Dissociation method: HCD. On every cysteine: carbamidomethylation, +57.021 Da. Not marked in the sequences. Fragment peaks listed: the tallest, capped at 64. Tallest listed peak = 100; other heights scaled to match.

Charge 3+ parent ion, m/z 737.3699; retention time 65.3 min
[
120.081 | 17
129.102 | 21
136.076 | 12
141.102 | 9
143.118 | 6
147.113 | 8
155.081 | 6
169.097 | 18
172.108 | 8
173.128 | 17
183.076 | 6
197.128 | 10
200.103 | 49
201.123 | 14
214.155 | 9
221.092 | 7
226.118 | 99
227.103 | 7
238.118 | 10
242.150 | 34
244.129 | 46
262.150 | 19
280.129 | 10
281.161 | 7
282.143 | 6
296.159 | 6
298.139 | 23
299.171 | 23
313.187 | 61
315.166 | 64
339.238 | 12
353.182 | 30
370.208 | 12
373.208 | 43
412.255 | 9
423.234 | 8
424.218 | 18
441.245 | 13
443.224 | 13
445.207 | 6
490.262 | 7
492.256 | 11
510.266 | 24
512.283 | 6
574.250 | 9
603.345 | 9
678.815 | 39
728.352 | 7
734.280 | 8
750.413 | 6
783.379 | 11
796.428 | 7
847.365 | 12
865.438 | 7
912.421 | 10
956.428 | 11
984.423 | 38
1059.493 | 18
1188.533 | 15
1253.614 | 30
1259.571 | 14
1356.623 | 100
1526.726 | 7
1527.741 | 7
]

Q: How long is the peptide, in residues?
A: Its length is 19 residues.

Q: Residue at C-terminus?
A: That is lysine (K).

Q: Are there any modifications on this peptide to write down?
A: Yes. Modification(s): carbamylation on the N-terminus.

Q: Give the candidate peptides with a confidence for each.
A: [Carbamyl]-SLAQLQAVPAEFECIHPEK (prob. 99%)

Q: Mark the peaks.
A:
ion	m/z
y1	147.113
y3	373.208
y4	510.266
y6	783.379
y7	912.421
y8	1059.493
y9	1188.533
y10	1259.571
y11	1356.623
y11++	678.815
y12++	728.352
y13	1526.726
b2	244.129
b3	315.166
b4	443.224
y1-H2O	129.102
y4-H2O	492.256
b2-H2O	226.118
int(PA-CO)	141.102
int(PA)	169.097
int(AQ-CO)	172.108
int(VP)	197.128
int(AQ)	200.103
int(QL-CO)	214.155
int(PE)	227.103
int(QL)	242.150
int(PAE-H2O)	280.129
int(PAE)	298.139
int(QAV)	299.171
int(LAQ)	313.187
int(QLQ)	370.208
int(LQAV)	412.255
int(AQLQ)	441.245
int(PAEF)	445.207
int(PAEFE)	574.250
int(PAEFEC)	734.280
immonium F	120.081
y13 isotope	1527.741

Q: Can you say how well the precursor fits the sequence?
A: With a calculated m/z of 737.3685, the error comes to +1.9 ppm.

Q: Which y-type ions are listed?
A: y1, y3, y4, y6, y7, y8, y9, y10, y11, y12 and y13.

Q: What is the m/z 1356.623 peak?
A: m/z 1356.623 = y11; the last 11 residues (PAEFECIHPEK), charge 1+.